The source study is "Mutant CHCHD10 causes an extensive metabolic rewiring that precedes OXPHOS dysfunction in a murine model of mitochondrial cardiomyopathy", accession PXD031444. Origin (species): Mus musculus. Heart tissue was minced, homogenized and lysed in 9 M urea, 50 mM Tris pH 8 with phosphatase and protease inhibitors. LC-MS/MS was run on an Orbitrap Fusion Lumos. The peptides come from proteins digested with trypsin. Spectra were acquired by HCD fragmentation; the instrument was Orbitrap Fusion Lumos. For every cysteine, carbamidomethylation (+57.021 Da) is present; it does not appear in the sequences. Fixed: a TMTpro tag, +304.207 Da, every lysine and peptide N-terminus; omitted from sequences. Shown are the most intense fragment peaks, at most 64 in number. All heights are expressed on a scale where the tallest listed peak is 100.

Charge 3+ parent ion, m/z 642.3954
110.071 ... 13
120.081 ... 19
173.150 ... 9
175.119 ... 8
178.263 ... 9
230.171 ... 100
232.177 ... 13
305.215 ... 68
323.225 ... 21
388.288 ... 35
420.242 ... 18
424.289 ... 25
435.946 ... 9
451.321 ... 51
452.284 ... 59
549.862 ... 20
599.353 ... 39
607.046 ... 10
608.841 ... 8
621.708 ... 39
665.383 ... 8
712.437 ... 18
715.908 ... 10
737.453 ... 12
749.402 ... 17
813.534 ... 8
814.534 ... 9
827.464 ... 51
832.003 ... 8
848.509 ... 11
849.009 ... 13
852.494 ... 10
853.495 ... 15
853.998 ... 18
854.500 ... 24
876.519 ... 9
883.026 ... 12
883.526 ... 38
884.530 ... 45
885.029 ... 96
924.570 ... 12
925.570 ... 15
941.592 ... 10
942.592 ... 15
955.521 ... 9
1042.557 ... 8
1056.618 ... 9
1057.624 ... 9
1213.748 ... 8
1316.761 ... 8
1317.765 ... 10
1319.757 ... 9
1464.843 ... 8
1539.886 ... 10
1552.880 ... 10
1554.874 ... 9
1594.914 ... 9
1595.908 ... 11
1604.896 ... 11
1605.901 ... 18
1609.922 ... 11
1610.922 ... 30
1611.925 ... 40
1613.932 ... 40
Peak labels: y1 +K 451.321, y4++ +QSK 549.862, y5 +D 1213.748, y7++ +FI 737.453, b1 +F 452.284, b2 +F 599.353, b3 +I 712.437, b4 +D 827.464, b5 +Q 955.521, b6 +S 1042.557, a1 424.289, imm. F 120.081, intact tag 305.215
Leading candidate: FFIDQSKK, probability 99%
Modified residues: only the fixed ones | Chemical formula: C72[13C]21H148N14[15N]6O22 | Calculated monoisotopic mass: 1924.1604 Da | Explained intensity: 29% | Stretches of unproven order: none